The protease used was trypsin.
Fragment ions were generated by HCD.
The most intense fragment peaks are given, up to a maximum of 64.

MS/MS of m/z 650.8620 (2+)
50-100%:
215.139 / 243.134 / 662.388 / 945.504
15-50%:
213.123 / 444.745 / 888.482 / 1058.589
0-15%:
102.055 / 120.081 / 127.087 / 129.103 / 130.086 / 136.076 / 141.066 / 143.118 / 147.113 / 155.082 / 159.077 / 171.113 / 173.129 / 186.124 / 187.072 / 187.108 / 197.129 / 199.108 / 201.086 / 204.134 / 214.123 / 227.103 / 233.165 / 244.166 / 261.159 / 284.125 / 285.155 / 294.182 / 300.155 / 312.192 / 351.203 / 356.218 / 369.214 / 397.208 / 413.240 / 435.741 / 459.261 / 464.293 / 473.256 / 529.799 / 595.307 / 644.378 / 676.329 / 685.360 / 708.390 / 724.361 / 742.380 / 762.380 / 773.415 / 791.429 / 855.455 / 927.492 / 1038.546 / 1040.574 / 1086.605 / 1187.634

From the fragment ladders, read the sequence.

Precursor m/z 650.8620 at 2+ works out to 1299.709 Da neutral mass.

y series, reading in from the C-terminus, initial value water plus a proton (19.018):
y1 147.113: +128.095 = K
y2 204.134: +57.021 = G
y3 351.203: +147.069 = F
y? 662.388: +311.185 = a gap, left open
y? 791.429: +129.041 = E
y? 888.482: +97.053 = P
y? 945.504: +57.022 = G
y? 1058.589: +113.085 = L/I
y? 1187.634: +129.045 = E
From the last y ion up to MH+: 113.08 = L/I

b-ion series, N-terminus onward, starting at 1.007 (a proton):
b2 243.134: +242.127 = a gap that could be E + L/I, or K + N
b3 356.218: +113.084 = L/I
b4 413.240: +57.022 = G

These steps get as far as LELGPE(311.185 Da)FGK, leaving the gaps open. Read L as L or I.

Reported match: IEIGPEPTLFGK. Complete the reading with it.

- PTL: calculated 311.185, observed 311.185
Peptide mass: 1299.707 Da (calculated).

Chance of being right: 99%
Fragment matches:
imm E	102.055
imm F	120.081
int. GP-CO	127.087
y1-H2O	129.103
y1-NH3	130.086
int. IG-CO	143.118
y1	147.113
int. GP	155.082
int. IG	171.113
y2-H2O	186.124
y2-NH3	187.108
int. PT	199.108
y2	204.134
a2	215.139
int. PE	227.103
int. LF-CO	233.165
b2	243.134
int. LF	261.159
int. GPE	284.125
int. PTL-H2O	294.182
int. EIG	300.155
int. PTL	312.192
y3	351.203
b3	356.218
int. EIGP	397.208
b4	413.240
y8-H2O 2+	435.741
y8 2+	444.745
int. PTLF	459.261
y9 2+	473.256
y10 2+	529.799
y6-H2O	644.378
y6	662.388
int. PEPTLF	685.360
y7-H2O	773.415
y7	791.429
y8	888.482
y9-H2O	927.492
y9	945.504
y10-H2O	1040.574
y10	1058.589
y11	1187.634